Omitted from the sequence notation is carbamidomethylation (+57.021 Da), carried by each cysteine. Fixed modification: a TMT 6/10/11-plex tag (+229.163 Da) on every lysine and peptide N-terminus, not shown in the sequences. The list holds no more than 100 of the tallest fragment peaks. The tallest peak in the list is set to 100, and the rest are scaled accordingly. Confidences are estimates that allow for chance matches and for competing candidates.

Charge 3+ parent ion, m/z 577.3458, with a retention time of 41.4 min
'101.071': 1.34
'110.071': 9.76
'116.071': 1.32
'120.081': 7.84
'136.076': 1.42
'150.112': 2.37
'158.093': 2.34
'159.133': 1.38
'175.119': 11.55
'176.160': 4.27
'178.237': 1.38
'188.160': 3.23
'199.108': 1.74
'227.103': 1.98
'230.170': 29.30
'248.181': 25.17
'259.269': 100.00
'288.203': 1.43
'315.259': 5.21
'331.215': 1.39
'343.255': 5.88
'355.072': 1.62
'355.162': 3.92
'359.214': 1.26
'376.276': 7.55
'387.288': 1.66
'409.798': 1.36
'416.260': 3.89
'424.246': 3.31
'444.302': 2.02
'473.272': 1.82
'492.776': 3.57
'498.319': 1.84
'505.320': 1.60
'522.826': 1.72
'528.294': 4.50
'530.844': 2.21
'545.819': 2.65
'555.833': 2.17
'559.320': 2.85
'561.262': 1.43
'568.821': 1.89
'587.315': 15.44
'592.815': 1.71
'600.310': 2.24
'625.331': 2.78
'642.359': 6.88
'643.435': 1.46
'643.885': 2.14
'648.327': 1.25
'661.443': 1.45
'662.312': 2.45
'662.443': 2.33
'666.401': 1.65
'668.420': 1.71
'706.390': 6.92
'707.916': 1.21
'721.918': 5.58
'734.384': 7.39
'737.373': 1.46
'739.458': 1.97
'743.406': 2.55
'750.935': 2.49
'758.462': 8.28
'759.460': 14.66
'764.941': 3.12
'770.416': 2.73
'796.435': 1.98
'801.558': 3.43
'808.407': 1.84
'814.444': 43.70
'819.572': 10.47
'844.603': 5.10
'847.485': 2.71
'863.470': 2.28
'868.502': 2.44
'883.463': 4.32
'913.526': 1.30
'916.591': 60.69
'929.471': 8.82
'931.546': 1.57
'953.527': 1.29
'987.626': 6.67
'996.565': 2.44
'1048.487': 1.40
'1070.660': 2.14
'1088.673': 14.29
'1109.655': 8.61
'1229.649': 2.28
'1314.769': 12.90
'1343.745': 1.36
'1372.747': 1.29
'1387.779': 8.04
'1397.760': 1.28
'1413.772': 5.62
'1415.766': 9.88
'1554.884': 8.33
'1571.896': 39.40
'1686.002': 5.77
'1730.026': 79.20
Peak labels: 175.119 is y(1) +R | 288.203 is y(2) +L | 416.260 is y(3) +Q | 642.359 is y(5) +PE | 743.406 is y(6) +T | 814.444 is y(7) +A | 929.471 is y(8) +D | 1387.779 is y(10) +TK | 343.255 is b(1) +L | 444.302 is b(2) +T | 801.558 is b(3) +K | 916.591 is b(4) +D | 987.626 is b(5) +A | 1088.673 is b(6) +T | 1314.769 is b(8) +PE | 721.918 is b(9)++ +Q | 158.093 is y(1)-NH3 | 625.331 is y(5)-NH3 | 796.435 is y(7)-H2O | 1070.660 is b(6)-H2O | 315.259 is a(1) | 1730.026 is precursor | 355.162 is int(PEQ) | 101.071 is immonium Q | 230.170 is whole tag
Call: LTKDATPEQLR
Assignment confidence: almost certain, 99%
Mods: only the fixed ones
Calculated monoisotopic mass: 1729.0140 Da
Intensity explained: 44%
Bond coverage: 9 of 10
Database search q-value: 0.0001
Protein match: Protein CotJC (cotJC, Q45538)
Species: Bacillus subtilis
Neutral mass: 1729.016 Da
Residues whose order the peaks leave open: P7-E8

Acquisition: The material is from Bacillus subtilis PY79. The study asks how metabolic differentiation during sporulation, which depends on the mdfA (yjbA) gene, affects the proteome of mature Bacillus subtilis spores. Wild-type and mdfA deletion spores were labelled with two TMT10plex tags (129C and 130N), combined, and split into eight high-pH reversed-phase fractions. Experimental condition: strain: PY79; material: mature spores; extract: high pH reversed-phase peptide fraction; fraction: 5. The proteins underwent trypsin digestion. MS instrument: Orbitrap Fusion.